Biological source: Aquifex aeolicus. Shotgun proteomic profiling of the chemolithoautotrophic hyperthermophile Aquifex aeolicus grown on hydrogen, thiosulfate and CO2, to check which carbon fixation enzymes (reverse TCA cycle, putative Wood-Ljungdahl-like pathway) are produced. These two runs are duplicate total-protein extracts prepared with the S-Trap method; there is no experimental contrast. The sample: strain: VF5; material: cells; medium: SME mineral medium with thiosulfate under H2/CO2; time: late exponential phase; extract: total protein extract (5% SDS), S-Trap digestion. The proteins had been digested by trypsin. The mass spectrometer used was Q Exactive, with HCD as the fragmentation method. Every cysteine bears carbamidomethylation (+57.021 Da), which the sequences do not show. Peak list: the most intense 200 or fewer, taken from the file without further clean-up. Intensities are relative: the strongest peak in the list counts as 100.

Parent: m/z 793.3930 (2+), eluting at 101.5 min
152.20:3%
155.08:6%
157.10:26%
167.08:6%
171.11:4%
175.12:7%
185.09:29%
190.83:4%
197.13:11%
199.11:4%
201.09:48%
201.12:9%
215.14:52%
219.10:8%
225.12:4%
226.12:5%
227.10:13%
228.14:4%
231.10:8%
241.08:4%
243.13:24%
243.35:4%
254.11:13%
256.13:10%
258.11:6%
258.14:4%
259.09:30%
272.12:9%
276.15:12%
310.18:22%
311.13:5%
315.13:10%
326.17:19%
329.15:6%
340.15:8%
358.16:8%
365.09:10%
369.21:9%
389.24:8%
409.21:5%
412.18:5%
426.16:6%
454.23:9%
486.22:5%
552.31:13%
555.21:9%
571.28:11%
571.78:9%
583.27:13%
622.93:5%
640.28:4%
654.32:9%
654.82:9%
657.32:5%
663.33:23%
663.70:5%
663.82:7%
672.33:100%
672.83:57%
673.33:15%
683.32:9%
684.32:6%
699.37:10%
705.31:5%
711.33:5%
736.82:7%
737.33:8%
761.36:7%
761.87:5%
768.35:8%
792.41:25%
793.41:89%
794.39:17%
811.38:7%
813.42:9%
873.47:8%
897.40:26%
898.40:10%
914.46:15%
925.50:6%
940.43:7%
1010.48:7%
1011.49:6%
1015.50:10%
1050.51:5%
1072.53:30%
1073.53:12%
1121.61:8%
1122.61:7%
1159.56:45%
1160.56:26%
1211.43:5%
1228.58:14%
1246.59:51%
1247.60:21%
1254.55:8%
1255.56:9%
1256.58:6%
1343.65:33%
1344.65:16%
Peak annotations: 276.15 -> y(2) +EK; 389.24 -> y(3) +L; 552.31 -> y(4) +Y; 699.37 -> y(5) +F; 813.42 -> y(6) +N; 914.46 -> y(7) +T; 1015.50 -> y(8) +T; 1072.53 -> y(9) +G; 1159.56 -> y(10) +S; 1246.59 -> y(11) +S; 1343.65 -> y(12) +P; 243.13 -> b(2) +EL; 571.28 -> b(6); 672.33 -> b(7) +T; 258.14 -> y(2)-H2O; 1228.58 -> y(11)-H2O; 663.33 -> y(12)-H2O(2+); 225.12 -> b(2)-H2O; 409.21 -> b(4)-H2O; 654.32 -> b(7)-H2O; 215.14 -> a(2); 157.10 -> internal-PS-CO; 167.08 -> internal-PS-H2O; 185.09 -> internal-PS; 254.11 -> internal-PSS-H2O; 272.12 -> internal-PSS; 329.15 -> internal-PSSG; 663.82 -> y(12)-H2O(2+) M+1; 673.33 -> b(7) M+1; 1073.53 -> y(9) M+1; 1247.60 -> y(11) M+1; 1344.65 -> y(12) M+1
Peptide: ELPSSGTTNFYLEK, probability 99%
PTMs: none | Chemical formula: C71H108N16O25 | Cleavages seen: 11 of 13 | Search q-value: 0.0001